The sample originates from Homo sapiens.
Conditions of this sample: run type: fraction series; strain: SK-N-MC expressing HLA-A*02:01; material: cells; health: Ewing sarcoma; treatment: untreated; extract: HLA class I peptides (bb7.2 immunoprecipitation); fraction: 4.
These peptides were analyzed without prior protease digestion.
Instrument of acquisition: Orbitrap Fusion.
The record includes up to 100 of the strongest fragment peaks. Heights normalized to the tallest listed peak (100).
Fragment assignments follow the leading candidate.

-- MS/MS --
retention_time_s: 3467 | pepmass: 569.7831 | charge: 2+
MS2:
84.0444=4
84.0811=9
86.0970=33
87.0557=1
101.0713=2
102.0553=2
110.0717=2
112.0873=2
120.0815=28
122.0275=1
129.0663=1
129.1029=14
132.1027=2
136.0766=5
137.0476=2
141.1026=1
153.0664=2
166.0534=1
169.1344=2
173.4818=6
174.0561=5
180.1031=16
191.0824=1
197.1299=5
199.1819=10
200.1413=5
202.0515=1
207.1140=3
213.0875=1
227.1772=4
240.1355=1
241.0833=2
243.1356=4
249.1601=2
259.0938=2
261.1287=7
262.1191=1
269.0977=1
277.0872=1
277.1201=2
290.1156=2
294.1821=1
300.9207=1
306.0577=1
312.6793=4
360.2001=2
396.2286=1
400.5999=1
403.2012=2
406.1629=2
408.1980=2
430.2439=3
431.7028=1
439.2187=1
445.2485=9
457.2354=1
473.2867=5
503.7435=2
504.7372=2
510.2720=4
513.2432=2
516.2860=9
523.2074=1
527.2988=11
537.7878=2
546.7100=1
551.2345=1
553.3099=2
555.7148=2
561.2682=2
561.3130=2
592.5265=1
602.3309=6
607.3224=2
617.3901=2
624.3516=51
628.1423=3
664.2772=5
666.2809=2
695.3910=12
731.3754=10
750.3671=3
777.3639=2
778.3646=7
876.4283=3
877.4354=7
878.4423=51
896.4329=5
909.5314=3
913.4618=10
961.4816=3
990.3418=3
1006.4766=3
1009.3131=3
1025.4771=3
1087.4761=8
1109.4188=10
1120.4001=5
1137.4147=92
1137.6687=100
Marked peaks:
360.2001  y3
473.2867  y4
602.3309  y5
731.3754  y6
878.4423  y7
1025.4771  y8
513.2432  y8^2
261.1287  b2
408.1980  b3
666.2809  b5
961.4816  y8-CH4SO
197.1299  b2-CH4SO
537.7878  parent-CH4SO^2
561.2682  parent-NH3^2
406.1629  FEE internal
84.0444  E-H2O immonium
86.0970  L/I immonium
87.0557  N immonium
102.0553  E immonium
112.0873  R-NH3 immonium
120.0815  F immonium
Peptide call: LM(ox)FEELRNA 0.99
Modified residues: oxidation on M2 | Precursor error: +2.5 ppm | Explained intensity: 25% | Bond coverage: 6 of 8 | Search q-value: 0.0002 | Protein: RNA-splicing ligase RtcB homolog (RTCB, Q9Y3I0) | Residues: 45-53 | Taxon: Homo sapiens | Neutral mass: 1137.552 Da | Residues whose order the peaks leave open: R7-A9